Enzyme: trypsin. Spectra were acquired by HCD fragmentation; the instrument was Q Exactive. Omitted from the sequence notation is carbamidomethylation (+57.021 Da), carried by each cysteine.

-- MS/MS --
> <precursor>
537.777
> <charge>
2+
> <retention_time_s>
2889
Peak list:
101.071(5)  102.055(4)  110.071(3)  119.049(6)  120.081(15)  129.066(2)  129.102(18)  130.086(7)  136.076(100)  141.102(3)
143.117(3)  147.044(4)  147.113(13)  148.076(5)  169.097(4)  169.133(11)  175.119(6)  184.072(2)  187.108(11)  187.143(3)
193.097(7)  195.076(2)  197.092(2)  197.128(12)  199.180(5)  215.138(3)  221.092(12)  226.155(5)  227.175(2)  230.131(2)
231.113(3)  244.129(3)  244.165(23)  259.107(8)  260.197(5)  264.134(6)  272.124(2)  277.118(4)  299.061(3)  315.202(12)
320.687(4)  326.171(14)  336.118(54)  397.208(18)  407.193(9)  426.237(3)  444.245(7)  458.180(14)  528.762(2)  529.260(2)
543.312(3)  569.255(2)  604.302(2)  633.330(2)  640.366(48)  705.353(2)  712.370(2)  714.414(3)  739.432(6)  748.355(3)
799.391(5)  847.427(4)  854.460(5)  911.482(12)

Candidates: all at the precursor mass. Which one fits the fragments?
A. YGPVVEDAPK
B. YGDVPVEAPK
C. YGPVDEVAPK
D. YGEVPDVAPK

B, YGDVPVEAPK. Matched fragment ions of the b and y series: 6 for A, 12 for B, 7 for C and 6 for D.

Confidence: very high
Fragment annotation: 102.055 is Imm-E, 129.102 is y1-H2O, 130.086 is y1-NH3, 136.076 is Imm-Y, 141.102 is internal AP-CO, 147.113 is y1, 169.097 is internal AP, 169.133 is internal VP-CO, 193.097 is a2, 197.128 is internal VP, 221.092 is b2, 226.155 is y2-H2O, 244.165 is y2, 272.124 is internal GDV, 315.202 is y3, 320.687 is y6++, 326.171 is internal PVE, 336.118 is b3, 397.208 is internal PVEA, 426.237 is y4-H2O, 444.245 is y4, 529.260 is prec-NH3++, 543.312 is y5, 640.366 is y6, 739.432 is y7, 854.460 is y8, 911.482 is y9